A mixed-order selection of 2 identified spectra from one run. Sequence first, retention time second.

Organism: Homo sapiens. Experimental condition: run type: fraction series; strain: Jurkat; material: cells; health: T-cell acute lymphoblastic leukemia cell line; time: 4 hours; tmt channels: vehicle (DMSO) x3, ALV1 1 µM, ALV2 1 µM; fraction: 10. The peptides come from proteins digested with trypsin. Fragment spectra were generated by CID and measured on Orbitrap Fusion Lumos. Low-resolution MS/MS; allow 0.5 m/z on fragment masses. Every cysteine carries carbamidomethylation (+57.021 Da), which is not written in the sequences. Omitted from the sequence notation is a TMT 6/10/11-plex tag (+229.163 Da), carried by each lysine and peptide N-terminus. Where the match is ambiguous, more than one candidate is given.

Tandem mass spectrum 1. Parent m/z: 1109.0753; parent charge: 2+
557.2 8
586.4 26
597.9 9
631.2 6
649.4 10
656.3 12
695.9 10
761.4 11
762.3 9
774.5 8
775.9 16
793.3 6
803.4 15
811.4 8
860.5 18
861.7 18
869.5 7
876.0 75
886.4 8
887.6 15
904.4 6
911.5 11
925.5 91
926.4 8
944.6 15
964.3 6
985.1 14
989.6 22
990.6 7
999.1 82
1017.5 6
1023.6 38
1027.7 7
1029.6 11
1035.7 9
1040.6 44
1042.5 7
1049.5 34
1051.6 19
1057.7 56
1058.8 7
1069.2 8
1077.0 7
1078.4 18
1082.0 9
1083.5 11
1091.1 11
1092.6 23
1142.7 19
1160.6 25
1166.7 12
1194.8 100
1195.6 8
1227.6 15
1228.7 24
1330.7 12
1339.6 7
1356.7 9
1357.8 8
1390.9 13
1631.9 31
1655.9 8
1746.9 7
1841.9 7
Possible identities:
  QLDSTIGIHPVCAEVFTT | 0.99
Peak annotations:
557.2 8 n/a
586.4 26 b3+
597.9 9 b9++
631.2 6 n/a
649.4 10 y6-H2O+
656.3 12 b4-NH3+
695.9 10 b11++
761.4 11 n/a
762.3 9 n/a
774.5 8 b5+
775.9 16 n/a
793.3 6 n/a
803.4 15 n/a
811.4 8 n/a
860.5 18 n/a
861.7 18 n/a
869.5 7 b6-H2O+
876.0 75 b14++
886.4 8 n/a
887.6 15 b6+
904.4 6 n/a
911.5 11 n/a
925.5 91 b15++
926.4 8 n/a
944.6 15 b7+
964.3 6 n/a
985.1 14 n/a
989.6 22 n/a
990.6 7 n/a
999.1 82 b16++
1017.5 6 n/a
1023.6 38 y9+
1027.7 7 n/a
1029.6 11 n/a
1035.7 9 n/a
1040.6 44 b8-NH3+
1042.5 7 n/a
1049.5 34 b17++
1051.6 19 n/a
1057.7 56 b8+
1058.8 7 b8+ 13C
1069.2 8 n/a
1077.0 7 n/a
1078.4 18 n/a
1082.0 9 n/a
1083.5 11 n/a
1091.1 11 n/a
1092.6 23 n/a
1142.7 19 y10-H2O+
1160.6 25 y10+
1166.7 12 a9+
1194.8 100 b9+
1195.6 8 b9+ 13C
1227.6 15 n/a
1228.7 24 n/a
1330.7 12 y12+
1339.6 7 n/a
1356.7 9 n/a
1357.8 8 n/a
1390.9 13 b11+
1631.9 31 y15+
1655.9 8 n/a
1746.9 7 y16+
1841.9 7 y17-H2O+
RT: 157.2 min

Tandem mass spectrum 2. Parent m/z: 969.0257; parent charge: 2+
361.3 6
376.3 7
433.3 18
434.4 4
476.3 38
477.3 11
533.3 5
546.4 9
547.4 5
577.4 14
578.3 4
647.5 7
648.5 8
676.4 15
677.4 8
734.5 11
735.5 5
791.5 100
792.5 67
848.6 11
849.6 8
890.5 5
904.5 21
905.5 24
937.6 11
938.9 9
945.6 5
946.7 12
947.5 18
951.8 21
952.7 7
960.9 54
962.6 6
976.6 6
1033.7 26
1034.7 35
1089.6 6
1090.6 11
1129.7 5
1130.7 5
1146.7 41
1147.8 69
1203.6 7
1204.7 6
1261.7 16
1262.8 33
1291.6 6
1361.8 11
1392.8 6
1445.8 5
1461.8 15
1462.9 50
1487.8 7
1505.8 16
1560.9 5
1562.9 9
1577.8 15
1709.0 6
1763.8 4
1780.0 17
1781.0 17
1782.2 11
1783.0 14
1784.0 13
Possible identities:
  MDTVDIANNSTLGK | 0.99
Peak annotations:
361.3 6 b1+
376.3 7 y1+
433.3 18 y2+
434.4 4 y2+ 13C
476.3 38 b2+
477.3 11 b2+ 13C
533.3 5 n/a
546.4 9 y3+
547.4 5 n/a
577.4 14 b3+
578.3 4 b3+ 13C
647.5 7 y4+
648.5 8 a4+
676.4 15 b4+
677.4 8 b4+ 13C
734.5 11 y5+
735.5 5 y5+ 13C
791.5 100 b5+
792.5 67 n/a
848.6 11 y6+
849.6 8 n/a
890.5 5 n/a
904.5 21 b6+
905.5 24 n/a
937.6 11 n/a
938.9 9 n/a
945.6 5 y7-NH3+
946.7 12 n/a
947.5 18 a7+
951.8 21 n/a
952.7 7 n/a
960.9 54 precursor-NH3++
962.6 6 y7+
976.6 6 n/a
1033.7 26 y8+
1034.7 35 n/a
1089.6 6 b8+
1090.6 11 n/a
1129.7 5 y9-NH3+
1130.7 5 n/a
1146.7 41 y9+
1147.8 69 n/a
1203.6 7 b9+
1204.7 6 b9+ 13C
1261.7 16 y10+
1262.8 33 n/a
1291.6 6 n/a
1361.8 11 n/a
1392.8 6 n/a
1445.8 5 n/a
1461.8 15 y12+
1462.9 50 n/a
1487.8 7 b12-NH3+
1505.8 16 n/a
1560.9 5 n/a
1562.9 9 n/a
1577.8 15 n/a
1709.0 6 n/a
1763.8 4 n/a
1780.0 17 n/a
1781.0 17 n/a
1782.2 11 n/a
1783.0 14 n/a
1784.0 13 n/a
RT: 98.7 min